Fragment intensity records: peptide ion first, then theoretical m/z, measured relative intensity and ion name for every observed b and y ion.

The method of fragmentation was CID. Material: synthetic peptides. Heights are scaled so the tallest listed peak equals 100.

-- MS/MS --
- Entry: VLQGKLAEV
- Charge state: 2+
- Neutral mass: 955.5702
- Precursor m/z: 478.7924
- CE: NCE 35
mass | Height | Annotation
:-: | :-: | :-:
857.51 | 3 | y8
839.50 | 43 | b8
744.43 | 100 | y7
710.46 | 28 | b7
639.42 | 7 | b6
616.37 | 73 | y6
559.34 | 3 | y5
526.33 | 13 | b5
431.25 | 5 | y4
429.26 | 15 | y8²⁺
420.25 | 31 | b8²⁺
398.24 | 2 | b4
372.72 | 74 | y7²⁺
355.73 | 1 | b7²⁺
341.22 | 31 | b3
318.17 | 4 | y3
247.13 | 7 | y2
213.16 | 46 | b2

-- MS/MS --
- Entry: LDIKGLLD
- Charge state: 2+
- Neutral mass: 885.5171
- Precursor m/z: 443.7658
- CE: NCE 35
mass | Height | Annotation
:-: | :-: | :-:
773.44 | 15 | y7
753.49 | 80 | b7
658.41 | 100 | y6
640.40 | 38 | b6
545.33 | 24 | y5
527.32 | 2 | b5
470.30 | 4 | b4
417.23 | 8 | y4
387.22 | 2 | y7²⁺
377.25 | 27 | b7²⁺
342.20 | 11 | b3
329.71 | 3 | y6²⁺
320.71 | 2 | b6²⁺
247.13 | 25 | y2
235.65 | 1 | b4²⁺
229.12 | 50 | b2
134.04 | 19 | y1

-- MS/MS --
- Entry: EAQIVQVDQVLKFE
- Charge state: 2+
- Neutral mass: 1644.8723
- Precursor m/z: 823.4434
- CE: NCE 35
mass | Height | Annotation
:-: | :-: | :-:
1351.76 | 48 | b12
1317.74 | 6 | y11
1223.66 | 100 | b11
1204.66 | 17 | y10
1110.58 | 35 | b10
1105.59 | 27 | y9
1011.51 | 9 | b9
977.53 | 11 | y8
883.45 | 7 | b8
878.46 | 18 | y7
768.43 | 19 | b7
763.43 | 7 | y6
749.92 | 39 | b13²⁺
723.40 | 5 | y12²⁺
676.38 | 26 | b12²⁺
669.36 | 8 | b6
635.38 | 9 | y5
553.30 | 1 | y9²⁺
541.30 | 15 | b5
536.31 | 17 | y4
442.23 | 6 | b4
423.22 | 44 | y3
329.15 | 4 | b3
295.13 | 31 | y2

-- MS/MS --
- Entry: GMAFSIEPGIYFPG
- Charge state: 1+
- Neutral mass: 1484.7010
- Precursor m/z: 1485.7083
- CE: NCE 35
mass | Height | Annotation
:-: | :-: | :-:
1410.68 | 2 | b13
1313.62 | 100 | b12
1297.65 | 1 | y12
1226.61 | 2 | y11
1166.56 | 46 | b11
1079.54 | 2 | y10
1003.49 | 30 | b10
992.51 | 1 | y9
890.41 | 2 | b9
879.42 | 10 | y8
750.38 | 48 | y7
736.33 | 2 | b7

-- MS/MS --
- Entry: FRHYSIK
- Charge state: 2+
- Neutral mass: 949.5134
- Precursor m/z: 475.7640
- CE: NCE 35
mass | Height | Annotation
:-: | :-: | :-:
804.42 | 100 | b6
803.45 | 3 | y6
691.33 | 40 | b5
647.35 | 14 | y5
604.30 | 19 | b4
510.29 | 8 | y4
441.24 | 8 | b3
402.71 | 13 | b6²⁺
402.23 | 3 | y6²⁺
347.23 | 16 | y3
346.17 | 21 | b5²⁺
304.18 | 11 | b2
302.65 | 2 | b4²⁺
260.20 | 10 | y2
147.11 | 12 | y1

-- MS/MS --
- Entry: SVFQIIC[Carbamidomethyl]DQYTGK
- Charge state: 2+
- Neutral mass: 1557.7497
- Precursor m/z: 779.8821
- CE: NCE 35
mass | Height | Annotation
:-: | :-: | :-:
1412.65 | 5 | b12
1372.66 | 3 | y11
1355.63 | 12 | b11
1254.58 | 14 | b10
1225.59 | 9 | y10
1097.53 | 38 | y9
1091.52 | 12 | b9
984.45 | 100 | y8
963.46 | 6 | b8
871.36 | 75 | y7
848.43 | 11 | b7
736.37 | 2 | y12²⁺
711.33 | 25 | y6
688.40 | 23 | b6
686.83 | 76 | y11²⁺
613.30 | 8 | y10²⁺
596.30 | 8 | y5
575.32 | 28 | b5
492.73 | 1 | y8²⁺
468.25 | 15 | y4
462.23 | 9 | b4
334.18 | 3 | b3
305.18 | 10 | y3